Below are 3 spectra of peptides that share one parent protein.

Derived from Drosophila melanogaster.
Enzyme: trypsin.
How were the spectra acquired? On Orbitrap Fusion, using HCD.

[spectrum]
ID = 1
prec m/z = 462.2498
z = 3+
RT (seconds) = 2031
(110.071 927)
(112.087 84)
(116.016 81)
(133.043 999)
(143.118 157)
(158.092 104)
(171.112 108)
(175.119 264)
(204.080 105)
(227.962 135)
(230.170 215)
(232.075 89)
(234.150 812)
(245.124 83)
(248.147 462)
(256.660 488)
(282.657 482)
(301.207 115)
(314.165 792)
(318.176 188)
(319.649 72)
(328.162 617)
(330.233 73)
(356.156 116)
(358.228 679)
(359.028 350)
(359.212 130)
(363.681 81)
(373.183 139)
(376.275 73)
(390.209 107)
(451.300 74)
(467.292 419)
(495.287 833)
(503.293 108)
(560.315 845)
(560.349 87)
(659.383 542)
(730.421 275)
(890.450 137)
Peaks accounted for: 110.07 [imm H], 112.09 [imm R-NH3], 133.04 [imm C(cam)], 143.12 [int AV-CO], 158.09 [y_1-NH3], 171.11 [int AV], 175.12 [y_1], 204.08 [int C(cam)A-CO], 230.17 [intact tag], 232.08 [int C(cam)A], 245.12 [y_2-NH3], 248.15 [b_3^2], 301.21 [b_1], 328.16 [b_4^2], 330.23 [a_2], 358.23 [b_2], 363.68 [b_5^2], 373.18 [y_3-NH3], 390.21 [y_3], 467.29 [a_3], 495.29 [b_3], 503.29 [y_4], 560.32 [y_5], 659.38 [y_6], 730.42 [y_7], 890.45 [y_8]
Rank 1: (tmt)-AGHC(cam)AVGIQSR
Chance of being right: 99%

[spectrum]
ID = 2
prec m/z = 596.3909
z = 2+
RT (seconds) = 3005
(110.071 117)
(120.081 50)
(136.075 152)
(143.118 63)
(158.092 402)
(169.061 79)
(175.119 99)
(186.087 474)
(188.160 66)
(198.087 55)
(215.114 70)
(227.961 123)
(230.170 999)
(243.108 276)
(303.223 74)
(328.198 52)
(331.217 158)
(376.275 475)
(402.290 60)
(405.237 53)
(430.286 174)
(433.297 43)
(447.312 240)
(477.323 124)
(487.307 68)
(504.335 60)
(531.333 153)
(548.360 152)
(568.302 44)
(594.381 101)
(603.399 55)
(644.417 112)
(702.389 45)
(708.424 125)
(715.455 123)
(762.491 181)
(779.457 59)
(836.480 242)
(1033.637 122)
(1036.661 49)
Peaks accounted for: 230.17 [intact tag], 303.22 [a_1], 331.22 [b_1], 376.28 [y_1], 402.29 [a_2], 430.29 [b_2], 477.32 [y_2], 531.33 [b_3], 548.36 [y_3], 644.42 [b_4], 715.46 [b_5], 762.49 [y_5]
Rank 1: (tmt)-TVTLATK(tmt)
Chance of being right: 99%

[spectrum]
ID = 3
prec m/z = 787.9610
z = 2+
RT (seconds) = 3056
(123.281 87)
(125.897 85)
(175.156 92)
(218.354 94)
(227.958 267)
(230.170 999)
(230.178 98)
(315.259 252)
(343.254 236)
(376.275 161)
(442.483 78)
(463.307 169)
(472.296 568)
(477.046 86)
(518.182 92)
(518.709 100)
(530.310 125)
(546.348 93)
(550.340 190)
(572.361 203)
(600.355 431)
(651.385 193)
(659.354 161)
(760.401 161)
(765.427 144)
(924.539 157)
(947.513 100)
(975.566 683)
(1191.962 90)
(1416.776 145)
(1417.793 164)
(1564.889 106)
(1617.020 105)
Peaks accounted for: 230.17 [intact tag], 315.26 [a_1], 343.25 [b_1], 376.28 [y_1], 463.31 [y_2], 472.30 [b_2], 550.34 [y_3], 572.36 [a_3], 600.36 [b_3], 651.39 [y_4], 765.43 [y_5], 924.54 [b_6], 975.57 [y_7]
Rank 1: (tmt)-IEQPLNTSSK(tmt)
Chance of being right: 99%

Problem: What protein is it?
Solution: Host cell factor (Hcf, Q9V4C8).

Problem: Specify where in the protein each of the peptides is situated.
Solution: AGHCAVGIQSR (364-374), IEQPLNTSSK (441-450), TVTLATK (969-975).

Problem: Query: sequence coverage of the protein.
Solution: Residue count: 28 covered of 1500 total (2%).